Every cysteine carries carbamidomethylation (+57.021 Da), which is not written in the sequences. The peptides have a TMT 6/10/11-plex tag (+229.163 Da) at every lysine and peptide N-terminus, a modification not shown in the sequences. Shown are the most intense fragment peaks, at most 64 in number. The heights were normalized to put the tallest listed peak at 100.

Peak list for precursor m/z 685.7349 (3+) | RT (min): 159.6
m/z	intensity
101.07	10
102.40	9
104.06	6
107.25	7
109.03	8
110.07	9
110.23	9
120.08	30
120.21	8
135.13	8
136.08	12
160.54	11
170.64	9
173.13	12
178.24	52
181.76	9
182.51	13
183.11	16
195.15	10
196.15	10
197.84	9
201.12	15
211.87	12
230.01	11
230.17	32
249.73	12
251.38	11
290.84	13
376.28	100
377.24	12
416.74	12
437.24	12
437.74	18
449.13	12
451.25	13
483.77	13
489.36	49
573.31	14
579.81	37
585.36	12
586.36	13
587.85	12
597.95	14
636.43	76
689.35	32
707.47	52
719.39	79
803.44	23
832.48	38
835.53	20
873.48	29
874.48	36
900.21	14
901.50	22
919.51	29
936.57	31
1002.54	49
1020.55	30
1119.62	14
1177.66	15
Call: FNLDLSTVTQAFLK
Certainty: near certain
Molecular formula: C90[13C]8H157N19[15N]2O26; Intensity explained: 56%; Protein match: Telomeric repeat-binding factor 2-interacting protein 1 (TERF2IP, A0ABI7W8C4); Protein positions: 334-347; Organism: Felis catus; Order taken from the database: N2-D4
Ion assignments: 101.07 [imm Q] | 120.08 [imm F] | 173.13 [int LS-CO] | 183.11 [int LS-H2O] | 201.12 [int LS] | 230.17 [whole tag] | 376.28 [y1] | 377.24 [b1] | 489.36 [y2] | 586.36 [b3-H2O] | 636.43 [y3] | 707.47 [y4] | 719.39 [b4] | 832.48 [b5] | 835.53 [y5] | 901.50 [b6-H2O] | 919.51 [b6] | 936.57 [y6] | 1002.54 [b7-H2O] | 1020.55 [b7] | 1119.62 [b8]

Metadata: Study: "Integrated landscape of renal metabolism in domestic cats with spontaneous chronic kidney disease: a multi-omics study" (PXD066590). The sample was prepared from Felis catus. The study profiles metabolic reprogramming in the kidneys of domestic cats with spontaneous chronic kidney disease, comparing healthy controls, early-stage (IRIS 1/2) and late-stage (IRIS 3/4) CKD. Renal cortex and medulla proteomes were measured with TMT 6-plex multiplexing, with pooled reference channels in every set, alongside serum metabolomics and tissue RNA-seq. Proteolytic enzyme: trypsin. The experiment used Orbitrap Fusion Lumos as its mass spectrometer.